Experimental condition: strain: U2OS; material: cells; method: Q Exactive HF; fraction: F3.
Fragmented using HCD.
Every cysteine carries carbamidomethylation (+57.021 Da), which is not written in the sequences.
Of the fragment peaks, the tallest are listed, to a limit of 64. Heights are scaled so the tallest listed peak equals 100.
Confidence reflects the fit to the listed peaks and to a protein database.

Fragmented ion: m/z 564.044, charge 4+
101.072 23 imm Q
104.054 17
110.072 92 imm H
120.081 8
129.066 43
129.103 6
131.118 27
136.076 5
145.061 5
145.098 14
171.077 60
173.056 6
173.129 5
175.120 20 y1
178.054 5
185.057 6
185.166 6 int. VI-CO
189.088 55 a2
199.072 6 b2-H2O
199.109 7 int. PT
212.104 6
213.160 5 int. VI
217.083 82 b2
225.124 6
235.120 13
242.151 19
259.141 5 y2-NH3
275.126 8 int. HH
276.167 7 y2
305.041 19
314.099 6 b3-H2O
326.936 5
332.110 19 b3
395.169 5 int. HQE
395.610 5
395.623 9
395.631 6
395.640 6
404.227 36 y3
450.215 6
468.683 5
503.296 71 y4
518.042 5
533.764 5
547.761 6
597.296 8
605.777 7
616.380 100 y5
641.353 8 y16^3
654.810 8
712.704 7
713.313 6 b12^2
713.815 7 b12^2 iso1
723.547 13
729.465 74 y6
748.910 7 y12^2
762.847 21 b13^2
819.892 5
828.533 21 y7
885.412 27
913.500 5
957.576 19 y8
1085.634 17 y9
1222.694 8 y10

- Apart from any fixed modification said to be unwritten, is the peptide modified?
  No, there is none to report.

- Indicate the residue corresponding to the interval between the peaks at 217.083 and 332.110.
  gap=115.027; residue=aspartate (D); residue mass=115.027

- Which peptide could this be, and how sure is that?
  TDDPTQVHHHQEVILVQTR
Confidence: 99%
Close rivals: -

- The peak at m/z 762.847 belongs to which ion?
  That's b13^2 at m/z 762.847, in other words the first 13 residues (TDDPTQVHHHQEV), charge 2+.

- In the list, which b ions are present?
  b2, b3, b12 and b13.

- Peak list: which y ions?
  y1, y2, y3, y4, y5, y6, y7, y8, y9, y10, y12 and y16.

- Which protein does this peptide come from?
  Transcriptional repressor protein YY1 (YY1, P25490), residues 91 to 109.